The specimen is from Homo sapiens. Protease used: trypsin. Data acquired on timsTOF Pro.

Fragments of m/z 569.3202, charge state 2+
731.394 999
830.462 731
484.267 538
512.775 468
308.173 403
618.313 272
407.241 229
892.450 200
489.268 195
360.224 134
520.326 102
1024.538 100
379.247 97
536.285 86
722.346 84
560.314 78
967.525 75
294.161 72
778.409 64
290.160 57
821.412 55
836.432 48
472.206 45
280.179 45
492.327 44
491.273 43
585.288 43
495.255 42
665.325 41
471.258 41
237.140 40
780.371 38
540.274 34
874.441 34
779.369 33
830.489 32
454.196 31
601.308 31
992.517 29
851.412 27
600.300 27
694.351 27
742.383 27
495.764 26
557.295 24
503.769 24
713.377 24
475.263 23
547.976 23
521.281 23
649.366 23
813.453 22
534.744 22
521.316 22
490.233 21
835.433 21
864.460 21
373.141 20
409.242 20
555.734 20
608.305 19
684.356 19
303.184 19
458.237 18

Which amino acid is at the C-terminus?
K (lysine).

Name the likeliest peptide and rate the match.
IGHVIEEGGVK, 99%

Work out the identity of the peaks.
a3 280.179 | b3-18 290.160 | b3 308.173 | y4 360.224 | a4 379.247 | b4 407.241 | y5-18 471.258 | y9-18^2 475.263 | y9^2 484.267 | y5 489.268 | a5 492.327 | y10-18^2 503.769 | y10^2 512.775 | b5 520.326 | precursor-18^2 560.314 | y6-18 600.300 | y6 618.313 | b6 649.366 | y7-18 713.377 | y7 731.394 | b7 778.409 | y8 830.462 | b8 835.433 | a9 864.460 | b9-18 874.441 | b9 892.450 | y9 967.525 | y10 1024.538